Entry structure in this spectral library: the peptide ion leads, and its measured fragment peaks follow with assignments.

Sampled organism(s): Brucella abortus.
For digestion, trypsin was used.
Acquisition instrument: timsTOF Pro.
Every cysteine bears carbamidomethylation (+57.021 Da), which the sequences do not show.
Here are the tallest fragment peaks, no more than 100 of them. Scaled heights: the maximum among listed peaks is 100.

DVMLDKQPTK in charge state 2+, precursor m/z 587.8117
> 231.060 ... 1.6
> 249.159 ... 2.3
> 306.144 ... 2.7
> 333.179 ... 2.0
> 335.144 ... 1.9
> 344.206 ... 1.8
> 345.214 ... 2.8 y3+
> 346.133 ... 1.5
> 346.148 ... 2.2 b3+
> 357.212 ... 1.6 int LDK
> 358.695 ... 1.9 y6++
> 359.154 ... 1.7
> 362.207 ... 2.2
> 375.110 ... 1.8
> 380.633 ... 2.0
> 390.649 ... 2.4
> 398.705 ... 2.0
> 403.202 ... 4.4
> 412.218 ... 2.3
> 415.656 ... 2.5
> 431.149 ... 2.5
> 431.221 ... 1.6
> 432.706 ... 2.2
> 443.688 ... 1.5
> 444.135 ... 1.8
> 447.656 ... 1.8
> 452.699 ... 2.6
> 459.167 ... 2.6
> 462.073 ... 1.9
> 471.763 ... 2.5 y8-H2O++
> 476.691 ... 2.0
> 488.302 ... 2.3
> 492.756 ... 2.2
> 497.199 ... 1.6
> 499.192 ... 1.9
> 508.694 ... 2.8
> 516.288 ... 6.0
> 517.187 ... 2.3
> 529.722 ... 2.0
> 530.802 ... 5.0
> 531.276 ... 1.7
> 537.727 ... 1.8
> 542.282 ... 1.9
> 543.199 ... 5.3
> 545.728 ... 1.6
> 549.274 ... 1.7
> 551.254 ... 1.7
> 551.756 ... 3.0
> 556.330 ... 2.5
> 557.256 ... 2.0
> 557.783 ... 2.0
> 560.716 ... 2.0
> 561.215 ... 3.1
> 566.207 ... 2.7
> 566.230 ... 2.2
> 569.721 ... 1.9
> 570.307 ... 2.3
> 571.238 ... 2.1
> 571.696 ... 1.7
> 574.230 ... 2.9
> 578.748 ... 1.8
> 578.802 ... 2.0 parent-H2O++
> 579.297 ... 9.0 parent-NH3++
> 580.273 ... 3.3
> 580.713 ... 3.6
> 580.729 ... 3.0
> 581.239 ... 1.6
> 589.732 ... 6.7
> 601.366 ... 12.7 y5+
> 602.418 ... 1.8
> 613.927 ... 1.6
> 615.358 ... 7.2
> 616.313 ... 3.0
> 635.325 ... 1.6
> 683.375 ... 2.2
> 702.357 ... 1.8 b6+
> 703.419 ... 2.1
> 714.426 ... 8.8
> 715.465 ... 1.9
> 716.397 ... 17.4 y6+
> 726.371 ... 1.6
> 773.367 ... 2.2
> 785.267 ... 1.9
> 795.440 ... 1.7
> 801.459 ... 2.8
> 812.465 ... 2.2 y7-NH3+
> 829.476 ... 11.3 y7+
> 829.488 ... 3.7
> 891.402 ... 2.1
> 917.482 ... 2.4
> 943.436 ... 2.9
> 960.514 ... 8.1
> 960.519 ... 23.2 y8+
> 973.506 ... 2.2
> 988.372 ... 4.1
> 1056.374 ... 2.2
> 1103.409 ... 5.9
> 1147.446 ... 9.4
> 1174.616 ... 100.0 parent+
> 1176.483 ... 11.6
ID confidence: 99%

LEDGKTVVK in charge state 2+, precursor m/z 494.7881
> 243.134 ... 9.7 b2+
> 272.170 ... 10.4
> 277.133 ... 9.4
> 283.131 ... 16.9
> 287.169 ... 8.9
> 312.175 ... 7.4
> 330.689 ... 10.2
> 341.166 ... 9.7
> 346.251 ... 2.7
> 354.157 ... 7.5
> 373.753 ... 12.1
> 379.225 ... 11.9
> 384.184 ... 14.7
> 386.239 ... 7.5 int GKTV
> 388.199 ... 10.7
> 394.171 ... 6.9
> 395.405 ... 3.5
> 395.559 ... 2.0
> 427.894 ... 2.2
> 428.297 ... 5.2
> 429.244 ... 14.6 y8-H2O++
> 429.730 ... 14.4 y8-NH3++
> 430.196 ... 9.0 int EDGK
> 432.261 ... 5.7
> 433.200 ... 2.2
> 438.238 ... 8.0 y8++
> 438.254 ... 13.2
> 438.738 ... 12.2
> 445.210 ... 4.9
> 445.290 ... 9.7
> 448.299 ... 3.5
> 449.222 ... 4.4
> 456.240 ... 8.2
> 463.790 ... 14.1
> 467.912 ... 8.4
> 468.299 ... 4.0
> 473.271 ... 5.2
> 482.281 ... 7.5
> 483.256 ... 11.4
> 485.744 ... 10.1
> 486.285 ... 8.2
> 487.281 ... 4.0
> 496.828 ... 2.2
> 498.471 ... 2.2
> 501.126 ... 1.8
> 501.270 ... 20.4
> 503.241 ... 6.0
> 513.233 ... 13.1
> 531.239 ... 6.0
> 539.244 ... 6.7
> 572.339 ... 2.5
> 574.383 ... 5.7 y5+
> 582.339 ... 5.7
> 590.284 ... 8.9
> 594.272 ... 8.0
> 597.337 ... 2.5
> 600.302 ... 2.7
> 600.333 ... 19.8
> 600.368 ... 3.4
> 609.302 ... 2.3
> 612.299 ... 8.4
> 615.167 ... 12.1
> 630.295 ... 16.2
> 631.413 ... 22.3 y6+
> 631.435 ... 8.0
> 641.334 ... 4.0
> 646.345 ... 12.4
> 648.335 ... 5.2
> 657.325 ... 8.5
> 659.353 ... 4.0
> 661.322 ... 4.0
> 689.358 ... 7.9
> 693.363 ... 6.5
> 698.389 ... 8.2
> 701.321 ... 6.0
> 702.397 ... 19.1
> 710.328 ... 5.7
> 716.362 ... 17.6
> 727.336 ... 38.5
> 729.387 ... 11.9
> 743.399 ... 10.7 b7+
> 746.442 ... 100.0 y7+
> 757.412 ... 5.2
> 788.430 ... 8.9
> 796.454 ... 6.2
> 820.411 ... 4.0
> 839.457 ... 6.2
> 840.508 ... 4.4
> 842.465 ... 6.4 b8+
> 853.504 ... 4.0
> 857.466 ... 9.5 y8-H2O+
> 858.359 ... 7.2
> 859.485 ... 14.4
> 875.469 ... 25.3
> 875.484 ... 31.7 y8+
> 988.568 ... 87.6 parent+
ID confidence: 99%